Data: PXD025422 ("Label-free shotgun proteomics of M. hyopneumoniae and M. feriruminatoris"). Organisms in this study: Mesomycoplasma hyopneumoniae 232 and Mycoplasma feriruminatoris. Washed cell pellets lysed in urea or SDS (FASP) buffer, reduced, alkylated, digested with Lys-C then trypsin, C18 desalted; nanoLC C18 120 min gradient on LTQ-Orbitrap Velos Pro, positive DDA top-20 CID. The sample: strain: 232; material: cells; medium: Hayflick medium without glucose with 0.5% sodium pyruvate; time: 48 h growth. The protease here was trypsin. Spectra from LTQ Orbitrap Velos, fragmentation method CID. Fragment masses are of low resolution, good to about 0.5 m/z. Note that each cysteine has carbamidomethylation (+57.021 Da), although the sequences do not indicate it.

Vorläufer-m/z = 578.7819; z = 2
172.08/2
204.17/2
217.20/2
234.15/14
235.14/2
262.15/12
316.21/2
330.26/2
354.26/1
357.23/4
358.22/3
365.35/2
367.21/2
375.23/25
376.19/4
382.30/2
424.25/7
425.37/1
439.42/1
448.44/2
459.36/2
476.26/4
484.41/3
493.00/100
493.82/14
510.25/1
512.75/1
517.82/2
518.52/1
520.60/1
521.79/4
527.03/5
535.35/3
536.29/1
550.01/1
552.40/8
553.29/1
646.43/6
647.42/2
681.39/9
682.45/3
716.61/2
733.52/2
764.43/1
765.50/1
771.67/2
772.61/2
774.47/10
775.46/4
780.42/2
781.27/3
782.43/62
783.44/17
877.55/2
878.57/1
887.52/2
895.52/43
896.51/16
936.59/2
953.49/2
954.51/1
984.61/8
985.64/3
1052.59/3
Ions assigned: 204.17 is y2, 234.15 is a2, 262.15 is b2, 357.23 is b3-H2O, 367.21 is y3, 375.23 is b3, 376.19 is b3 isotope, 424.25 is y4, 425.37 is y4 isotope, 476.26 is b4, 521.79 is y9++, 535.35 is y5-NH3, 536.29 is y5-NH3 isotope, 552.40 is y5, 553.29 is y5 isotope, 681.39 is y6, 682.45 is y6 isotope, 733.52 is b6, 782.43 is y7, 783.44 is y7 isotope, 895.52 is y8, 896.51 is y8 isotope, 953.49 is b8, 954.51 is b8 isotope
Candidates, best first:
1) NFITEQGYGK | good, 90%
From protein: Xaa-pro aminopeptidase (pepP, Q5ZZM7)
Species: Mesomycoplasma hyopneumoniae
Observed mass: 1155.549 Da